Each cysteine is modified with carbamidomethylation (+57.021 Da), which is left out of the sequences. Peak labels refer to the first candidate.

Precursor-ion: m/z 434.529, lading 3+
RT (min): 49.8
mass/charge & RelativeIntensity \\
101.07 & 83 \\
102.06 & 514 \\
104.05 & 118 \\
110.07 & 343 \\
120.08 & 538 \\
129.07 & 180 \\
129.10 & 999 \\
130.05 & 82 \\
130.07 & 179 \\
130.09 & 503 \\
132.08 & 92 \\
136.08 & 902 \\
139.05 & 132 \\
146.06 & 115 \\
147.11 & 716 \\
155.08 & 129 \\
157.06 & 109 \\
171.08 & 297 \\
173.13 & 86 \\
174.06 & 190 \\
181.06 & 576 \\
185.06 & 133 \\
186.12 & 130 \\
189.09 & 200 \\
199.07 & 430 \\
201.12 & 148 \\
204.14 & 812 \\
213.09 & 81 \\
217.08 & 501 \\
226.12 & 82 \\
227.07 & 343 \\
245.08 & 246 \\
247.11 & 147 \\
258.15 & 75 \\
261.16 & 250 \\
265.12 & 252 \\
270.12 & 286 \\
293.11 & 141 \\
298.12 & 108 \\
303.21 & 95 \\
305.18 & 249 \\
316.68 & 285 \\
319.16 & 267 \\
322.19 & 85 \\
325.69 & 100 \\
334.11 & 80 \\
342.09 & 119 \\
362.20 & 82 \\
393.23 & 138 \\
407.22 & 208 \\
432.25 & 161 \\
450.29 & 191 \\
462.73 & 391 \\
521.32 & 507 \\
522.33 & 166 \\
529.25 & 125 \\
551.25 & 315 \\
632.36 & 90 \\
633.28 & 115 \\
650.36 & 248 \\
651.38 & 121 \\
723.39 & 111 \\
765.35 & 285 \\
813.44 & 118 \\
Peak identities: 147.11 = y1; 303.21 = y2; 450.29 = y3; 521.32 = y4; 261.16 = y4 2+; 650.36 = y5; 325.69 = y5 2+; 813.44 = y6; 407.22 = y6 2+; 529.25 = y8 2+; 245.08 = b2; 129.10 = y1-H2O; 130.09 = y1-NH3; 632.36 = y5-H2O; 316.68 = y5-H2O 2+; 462.73 = y7-H2O 2+; 227.07 = b2-H2O; 342.09 = b3-H2O; 102.06 = a1; 217.08 = a2; 265.12 = internal EY-CO; 293.11 = internal EY; 120.08 = F immonium; 136.08 = Y immonium
Leading candidate: EDDEYEAFRK
P(correct): 99%
Modified residues: none; Molecular formula: C56H80N14O22; Calculated mass: 1300.5572 Da; Explained intensity: 53%; Bond coverage: 7 of 9; From protein: SURP and G-patch domain-containing protein 1 (SUGP1, Q8IWZ8); Location: 615-624; Stretches of unproven order: E1-D2, D3-E4

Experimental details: In terms of species, the sample is from Homo sapiens. Sample details: method: Q Exactive, LC-MS/MS. Proteins were proteolysed with trypsin. MS2 fragmentation method: HCD.